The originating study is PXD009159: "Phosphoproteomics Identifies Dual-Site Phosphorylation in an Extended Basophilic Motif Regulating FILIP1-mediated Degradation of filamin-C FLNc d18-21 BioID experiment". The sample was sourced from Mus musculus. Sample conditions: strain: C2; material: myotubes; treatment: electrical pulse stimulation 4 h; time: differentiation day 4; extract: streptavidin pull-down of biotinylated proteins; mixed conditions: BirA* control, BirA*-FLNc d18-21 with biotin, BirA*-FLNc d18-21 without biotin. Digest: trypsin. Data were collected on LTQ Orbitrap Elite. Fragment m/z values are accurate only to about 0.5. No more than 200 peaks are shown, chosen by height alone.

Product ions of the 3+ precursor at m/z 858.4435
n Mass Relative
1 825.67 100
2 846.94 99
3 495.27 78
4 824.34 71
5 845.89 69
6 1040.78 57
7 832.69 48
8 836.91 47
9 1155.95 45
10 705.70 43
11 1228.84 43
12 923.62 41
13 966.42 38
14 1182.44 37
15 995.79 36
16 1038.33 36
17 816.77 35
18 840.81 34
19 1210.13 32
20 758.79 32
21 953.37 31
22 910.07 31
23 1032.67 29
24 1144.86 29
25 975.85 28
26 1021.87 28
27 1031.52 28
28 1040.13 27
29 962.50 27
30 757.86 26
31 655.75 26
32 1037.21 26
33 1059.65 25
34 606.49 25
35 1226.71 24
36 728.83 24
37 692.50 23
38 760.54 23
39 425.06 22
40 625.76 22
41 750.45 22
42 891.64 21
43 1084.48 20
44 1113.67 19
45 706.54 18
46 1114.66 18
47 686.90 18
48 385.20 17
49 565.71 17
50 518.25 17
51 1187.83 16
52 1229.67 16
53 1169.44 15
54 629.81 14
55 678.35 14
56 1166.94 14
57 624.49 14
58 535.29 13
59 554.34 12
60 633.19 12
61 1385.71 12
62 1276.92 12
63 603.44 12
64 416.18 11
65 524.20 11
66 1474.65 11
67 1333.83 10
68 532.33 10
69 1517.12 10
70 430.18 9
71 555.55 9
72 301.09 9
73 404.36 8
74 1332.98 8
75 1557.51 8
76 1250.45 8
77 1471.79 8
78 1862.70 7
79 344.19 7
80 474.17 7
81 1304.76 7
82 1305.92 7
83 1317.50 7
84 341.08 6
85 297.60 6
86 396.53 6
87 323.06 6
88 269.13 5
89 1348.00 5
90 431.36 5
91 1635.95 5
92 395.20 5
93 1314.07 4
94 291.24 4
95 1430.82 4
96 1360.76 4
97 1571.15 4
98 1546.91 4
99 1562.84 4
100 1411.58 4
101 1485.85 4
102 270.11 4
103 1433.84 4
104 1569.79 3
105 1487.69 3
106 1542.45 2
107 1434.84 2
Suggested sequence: ATIDVSGPK[Label:13C(6)15N(2)]LDIETSDVSLEGPEGK[Label:13C(6)15N(2)], probability 0.90
Elemental formula: C97[13C]12H181N23[15N]4O43; Theoretical neutral mass: 2572.3091 Da; Mass error: -0.1 ppm; Bond coverage: 10 of 24; Protein match: AHNAK nucleoprotein (Ahnak, E9Q616); Organism: Mus musculus; Measured neutral mass: 2572.309 Da
Assigned peaks: y3 at 341.08, y5 at 495.27, y6 at 624.49, y8 at 824.34, y9 at 923.62, y10 at 1038.33, y12 at 1226.71, y13(2+) at 678.35, y22(2+) at 1144.86, b16(2+) at 825.67, b19(2+) at 975.85, b20(2+) at 1040.13, b24(2+) at 1210.13, y3-H2O at 323.06, b14-H2O at 1430.82, b18-H2O(2+) at 910.07, b21-H2O(2+) at 1059.65, a10 at 962.50